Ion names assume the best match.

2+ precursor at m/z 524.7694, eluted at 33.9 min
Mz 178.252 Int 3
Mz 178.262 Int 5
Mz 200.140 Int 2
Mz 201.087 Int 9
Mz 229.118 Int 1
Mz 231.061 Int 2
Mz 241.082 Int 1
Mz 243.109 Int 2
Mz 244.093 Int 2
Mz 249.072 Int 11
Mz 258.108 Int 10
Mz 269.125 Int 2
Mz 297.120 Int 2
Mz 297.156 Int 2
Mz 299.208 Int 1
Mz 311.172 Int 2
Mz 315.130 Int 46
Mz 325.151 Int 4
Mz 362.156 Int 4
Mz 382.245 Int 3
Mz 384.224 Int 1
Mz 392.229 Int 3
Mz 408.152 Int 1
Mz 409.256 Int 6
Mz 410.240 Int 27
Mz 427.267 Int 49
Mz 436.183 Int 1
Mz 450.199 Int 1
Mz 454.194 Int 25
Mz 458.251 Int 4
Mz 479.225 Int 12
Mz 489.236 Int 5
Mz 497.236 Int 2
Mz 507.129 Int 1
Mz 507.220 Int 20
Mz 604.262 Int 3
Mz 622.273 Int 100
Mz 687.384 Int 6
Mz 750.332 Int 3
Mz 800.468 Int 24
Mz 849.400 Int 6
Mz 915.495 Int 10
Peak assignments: 200.14: b2, 229.12: internal LD, 231.06: y2-H2O, 249.07: y2, 299.21: b3, 362.16: y3, 409.26: b4-H2O, 410.24: b4-NH3, 427.27: b4, 458.25: b8(2+), 489.24: internal PYLD, 604.26: y5-H2O, 622.27: y5, 687.38: b6, 750.33: y6, 800.47: b7, 849.40: y7, 915.50: b8
Proposed peptides:
- AKVQPYLDD [99%]
Mass error: +0.5 ppm | Matched intensity: 62% | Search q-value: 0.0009 | Precursor neutral mass: 1047.524 Da | Residues whose order the peaks leave open: A1-K2, P5-Y6

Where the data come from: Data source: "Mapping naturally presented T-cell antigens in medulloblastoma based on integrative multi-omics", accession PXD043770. Material from Homo sapiens was analysed. Experimental condition: material: brain tumor tissue; clinical group: medulloblastoma; extract: HLA class I immunoprecipitation (W6/32). The peptides went into the measurement without being digested by a protease. Tandem mass spectra were obtained on Orbitrap Fusion Lumos by means of CID fragmentation.